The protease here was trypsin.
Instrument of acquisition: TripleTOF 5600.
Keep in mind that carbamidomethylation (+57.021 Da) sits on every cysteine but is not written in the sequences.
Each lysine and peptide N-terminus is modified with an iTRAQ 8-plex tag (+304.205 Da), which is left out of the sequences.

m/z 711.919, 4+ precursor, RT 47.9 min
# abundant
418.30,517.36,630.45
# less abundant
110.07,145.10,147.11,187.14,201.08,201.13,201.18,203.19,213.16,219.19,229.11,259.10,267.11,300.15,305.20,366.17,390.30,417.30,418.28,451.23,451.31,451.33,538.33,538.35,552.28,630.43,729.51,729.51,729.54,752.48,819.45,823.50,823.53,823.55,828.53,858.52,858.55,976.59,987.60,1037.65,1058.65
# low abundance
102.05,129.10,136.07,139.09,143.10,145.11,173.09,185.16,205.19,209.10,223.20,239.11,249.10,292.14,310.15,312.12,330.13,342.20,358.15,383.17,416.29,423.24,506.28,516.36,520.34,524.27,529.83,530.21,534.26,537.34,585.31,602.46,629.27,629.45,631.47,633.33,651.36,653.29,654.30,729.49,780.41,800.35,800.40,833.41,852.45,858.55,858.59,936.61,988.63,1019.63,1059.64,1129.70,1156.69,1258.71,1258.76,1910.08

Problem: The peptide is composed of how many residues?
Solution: A total of 21 residues.

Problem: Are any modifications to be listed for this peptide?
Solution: The answer is no.

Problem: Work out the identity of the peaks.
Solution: 451.31 is y1 +K, 538.35 is y2 +S, 752.48 is y4 +TL, 823.53 is y5 +A, 936.61 is y6 +I, 1037.65 is y7 +T, 418.30 is b1 +I, 517.36 is b2 +V, 630.45 is b3 +I, 729.51 is b4 +V, 858.55 is b5 +E, 987.60 is b6 +E, 1058.65 is b7 +A, 1258.71 is b9 +AE, 520.34 is y2-H2O, 1019.63 is y7-H2O, 1156.69 is y8-H2O, 390.30 is a1, 602.46 is a3, 292.14 is internal AHT-H2O, 310.15 is internal AHT, 312.12 is internal EEA-H2O, 330.13 is internal EEA, 342.20 is internal IVE, 423.24 is internal AHTI, 451.23 is internal LEAH, 102.05 is immonium E, 110.07 is immonium H

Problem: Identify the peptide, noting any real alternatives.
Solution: IVIVEEAAEVLEAHTIATLSK (prob. 0.99)

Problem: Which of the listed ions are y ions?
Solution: y1, y2, y4, y5, y6 and y7.

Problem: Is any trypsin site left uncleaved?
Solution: There are none.

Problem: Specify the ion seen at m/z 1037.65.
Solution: m/z 1037.65, ion y7, the last 7 residues (TIATLSK), charge 1+.

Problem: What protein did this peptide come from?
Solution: RZ-type domain-containing protein (ZNFX1, A0ABI7ZJF0), residues 1003 to 1023.